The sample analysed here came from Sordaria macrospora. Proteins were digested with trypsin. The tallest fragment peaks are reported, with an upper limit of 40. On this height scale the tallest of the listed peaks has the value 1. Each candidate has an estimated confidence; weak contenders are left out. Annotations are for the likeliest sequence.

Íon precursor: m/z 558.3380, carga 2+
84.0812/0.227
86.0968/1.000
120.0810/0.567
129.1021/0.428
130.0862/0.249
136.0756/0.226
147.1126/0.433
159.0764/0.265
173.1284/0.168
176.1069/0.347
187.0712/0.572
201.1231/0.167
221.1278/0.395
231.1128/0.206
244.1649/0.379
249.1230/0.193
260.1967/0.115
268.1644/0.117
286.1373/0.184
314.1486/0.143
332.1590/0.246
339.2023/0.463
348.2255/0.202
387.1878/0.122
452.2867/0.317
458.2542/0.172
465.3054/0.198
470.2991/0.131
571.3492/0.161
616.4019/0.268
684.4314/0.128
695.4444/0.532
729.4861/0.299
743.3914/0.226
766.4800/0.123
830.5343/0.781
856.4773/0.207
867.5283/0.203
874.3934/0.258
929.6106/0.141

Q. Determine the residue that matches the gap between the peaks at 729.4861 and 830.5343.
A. The residue mass of threonine (T) is 101.0477, which matches the gap of 101.0482.

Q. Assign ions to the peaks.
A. 84.08: imm(K-NH3) | 86.10: imm(L/I) | 129.10: y1-H2O | 130.09: y1-NH3 | 147.11: y1 | 159.08: a2 | 173.13: int. VT-CO | 187.07: b2 | 201.12: int. VT | 260.20: y2 | 286.14: b3 | 387.19: b4 | 465.31: y8 2+ | 470.30: y4-H2O | 616.40: y5 | 729.49: y6 | 743.39: b7 | 830.53: y7 | 856.48: b8 | 929.61: y8

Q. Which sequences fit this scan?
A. DAVTLKDIIK 0.99

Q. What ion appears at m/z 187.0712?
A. Identity of m/z 187.0712: b2 - the first 2 residues (DA), charge 1+.

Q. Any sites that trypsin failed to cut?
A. Number missed: 1, directly after K6.